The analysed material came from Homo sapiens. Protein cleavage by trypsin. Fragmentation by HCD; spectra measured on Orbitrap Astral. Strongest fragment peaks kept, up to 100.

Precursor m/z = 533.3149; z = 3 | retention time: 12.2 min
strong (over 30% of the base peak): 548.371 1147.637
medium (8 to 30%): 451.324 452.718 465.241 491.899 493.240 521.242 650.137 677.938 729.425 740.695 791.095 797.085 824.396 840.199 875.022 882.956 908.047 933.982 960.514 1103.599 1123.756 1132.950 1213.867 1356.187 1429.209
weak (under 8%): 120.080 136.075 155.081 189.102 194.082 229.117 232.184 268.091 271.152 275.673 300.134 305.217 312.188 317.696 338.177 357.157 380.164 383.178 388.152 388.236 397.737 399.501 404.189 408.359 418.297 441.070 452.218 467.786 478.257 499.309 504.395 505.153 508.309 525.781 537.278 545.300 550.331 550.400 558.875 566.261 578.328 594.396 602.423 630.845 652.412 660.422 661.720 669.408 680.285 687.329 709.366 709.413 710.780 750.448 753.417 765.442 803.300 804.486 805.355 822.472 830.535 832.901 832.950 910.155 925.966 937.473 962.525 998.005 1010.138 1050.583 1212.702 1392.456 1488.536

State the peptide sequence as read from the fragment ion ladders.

The neutral mass calculated from the precursor m/z 533.3149 and charge 3+ is 1596.923 Da.

From the N-terminus, the b series, with one proton (1.007) as its origin:
b1 465.241: +464.234 = C(+57.02) with the terminal +304.21
b2 578.328: +113.087 = L/I
b3 709.366: +131.038 = M
b4 824.396: +115.030 = D
b5 937.473: +113.077 = L/I
From the final b ion to the full peptide (MH+, water subtracted): 642.45 = an unread stretch

From these steps alone: [TMTpro]-C[Carbamidomethyl]LMDL[642.45 Da]. Any L could be I.

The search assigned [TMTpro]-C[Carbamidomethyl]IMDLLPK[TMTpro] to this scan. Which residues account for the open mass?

- LPK[TMTpro]: calculated 642.439, observed 642.45
Peptide mass: 1596.923 Da (calculated).

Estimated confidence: 0.99
Labelled peaks:
y1 +K[TMTpro] 451.324
y2 +P 548.371
b1 +[TMTpro]-C[Carbamidomethyl] 465.241
b2 +I 578.328
b3 +M 709.366
b4 +D 824.396
b5 +L 937.473
b6 +L 1050.583
b7 +P 1147.637
a2 550.331